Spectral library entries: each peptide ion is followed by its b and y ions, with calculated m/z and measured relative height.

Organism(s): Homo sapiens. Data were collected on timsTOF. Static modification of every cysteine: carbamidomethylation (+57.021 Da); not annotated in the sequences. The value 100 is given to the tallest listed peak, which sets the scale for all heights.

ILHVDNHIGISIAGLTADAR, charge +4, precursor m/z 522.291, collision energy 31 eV
1. mass=246.156, height=30.96 (y2)
2. mass=361.183, height=21.94 (y3)
3. mass=364.234, height=38.72 (b3)
4. mass=415.219, height=42.90 (b7++)
5. mass=432.220, height=84.52 (y4)
6. mass=463.303, height=10.00 (b4)
7. mass=471.761, height=26.44 (b8++)
8. mass=500.272, height=40.97 (b9++)
9. mass=533.268, height=100.00 (y5)
10. mass=556.814, height=6.45 (b10++)
11. mass=578.330, height=21.29 (b5)
12. mass=600.330, height=19.03 (b11++)
13. mass=646.352, height=19.03 (y6)
14. mass=656.872, height=35.16 (b12++)
15. mass=692.373, height=15.48 (b6)
16. mass=692.391, height=16.77 (b13++)
17. mass=703.373, height=27.42 (y7)
18. mass=720.902, height=25.49 (b14++)
19. mass=774.410, height=22.58 (y8)
20. mass=812.426, height=13.87 (y16++)
21. mass=829.432, height=25.81 (b7)
22. mass=956.518, height=8.06 (b19++)

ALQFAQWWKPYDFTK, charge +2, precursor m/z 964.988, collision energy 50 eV
1. mass=531.293, height=83.94 (b5)
2. mass=673.319, height=13.57 (y5)
3. mass=770.372, height=100.00 (y6)
4. mass=845.430, height=69.14 (b7)
5. mass=898.467, height=54.30 (y7)

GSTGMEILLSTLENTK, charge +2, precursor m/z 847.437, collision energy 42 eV
1. mass=362.203, height=58.20 (y3)
2. mass=491.246, height=14.93 (y4)
3. mass=563.213, height=37.30 (b6)
4. mass=604.330, height=54.49 (y5)
5. mass=676.297, height=95.51 (b7)
6. mass=705.378, height=8.21 (y6)
7. mass=789.381, height=70.90 (b8)
8. mass=792.410, height=100.00 (y7)
9. mass=902.465, height=32.84 (b9)
10. mass=905.494, height=88.82 (y8)
11. mass=989.497, height=35.82 (b10)
12. mass=1018.578, height=82.08 (y9)
13. mass=1090.545, height=42.53 (b11)
14. mass=1131.662, height=23.13 (y10)
15. mass=1260.705, height=43.29 (y11)

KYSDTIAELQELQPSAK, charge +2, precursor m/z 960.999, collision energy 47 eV
1. mass=292.166, height=87.99 (b2)
2. mass=402.235, height=68.02 (y4)
3. mass=530.293, height=94.68 (y5)
4. mass=595.272, height=60.01 (b5)
5. mass=908.436, height=100.00 (b8)
6. mass=1013.563, height=32.01 (y9)
7. mass=1021.520, height=60.01 (b9)
8. mass=1149.579, height=34.67 (b10)
9. mass=1213.642, height=28.00 (y11)

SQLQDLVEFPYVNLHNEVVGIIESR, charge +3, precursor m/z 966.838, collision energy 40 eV
1. mass=329.182, height=11.00 (b3)
2. mass=457.241, height=60.99 (b4)
3. mass=572.267, height=60.01 (b5)
4. mass=674.383, height=40.99 (y6)
5. mass=685.352, height=60.01 (b6)
6. mass=740.399, height=95.02 (y13++)
7. mass=773.452, height=73.00 (y7)
8. mass=784.420, height=77.00 (b7)
9. mass=913.463, height=38.99 (b8)
10. mass=919.992, height=54.98 (y16++)
11. mass=993.526, height=40.99 (y17++)
12. mass=1058.047, height=66.02 (y18++)
13. mass=1060.531, height=50.98 (b9)
14. mass=1107.581, height=100.00 (y19++)
15. mass=1157.584, height=29.00 (b10)
16. mass=1164.123, height=39.99 (y20++)
17. mass=1221.637, height=52.98 (y21++)
18. mass=1252.664, height=96.00 (y11)
19. mass=1285.666, height=96.00 (y22++)

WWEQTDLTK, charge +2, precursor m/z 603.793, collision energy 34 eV
1. mass=361.245, height=46.19 (y3)
2. mass=476.271, height=16.94 (y4)
3. mass=502.208, height=32.57 (b3)
4. mass=577.319, height=39.53 (y5)
5. mass=630.267, height=30.57 (b4)
6. mass=705.378, height=39.87 (y6)
7. mass=731.315, height=10.30 (b5)
8. mass=834.420, height=100.00 (y7)
9. mass=1020.500, height=27.56 (y8)
10. mass=1060.473, height=8.97 (b8)

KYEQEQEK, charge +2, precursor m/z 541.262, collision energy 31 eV
1. mass=533.257, height=100.00 (y4)
2. mass=661.315, height=32.47 (y5)
3. mass=678.309, height=98.68 (b5)
4. mass=790.358, height=72.71 (y6)
5. mass=806.368, height=81.84 (b6)
6. mass=953.421, height=58.45 (y7)

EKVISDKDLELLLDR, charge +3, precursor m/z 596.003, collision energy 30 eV
1. mass=357.213, height=52.88 (b3)
2. mass=403.230, height=57.03 (y3)
3. mass=458.243, height=80.18 (b8++)
4. mass=516.314, height=68.60 (y4)
5. mass=615.340, height=83.45 (y10++)
6. mass=629.398, height=47.92 (y5)
7. mass=635.848, height=48.75 (b11++)
8. mass=658.856, height=63.62 (y11++)
9. mass=672.356, height=17.36 (b6)
10. mass=715.398, height=95.02 (y12++)
11. mass=758.441, height=41.33 (y6)
12. mass=764.933, height=100.00 (y13++)
13. mass=800.451, height=41.33 (b7)
14. mass=871.525, height=53.71 (y7)
15. mass=986.552, height=28.93 (y8)
16. mass=1114.647, height=57.86 (y9)
17. mass=1157.605, height=47.12 (b10)

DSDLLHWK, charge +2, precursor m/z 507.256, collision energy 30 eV
1. mass=318.093, height=29.74 (b3)
2. mass=333.192, height=100.00 (y2)
3. mass=431.177, height=25.68 (b4)
4. mass=470.251, height=42.24 (y3)
5. mass=583.335, height=25.34 (y4)
6. mass=681.320, height=26.34 (b6)
7. mass=696.419, height=14.53 (y5)
8. mass=811.446, height=24.66 (y6)
9. mass=898.478, height=9.80 (y7)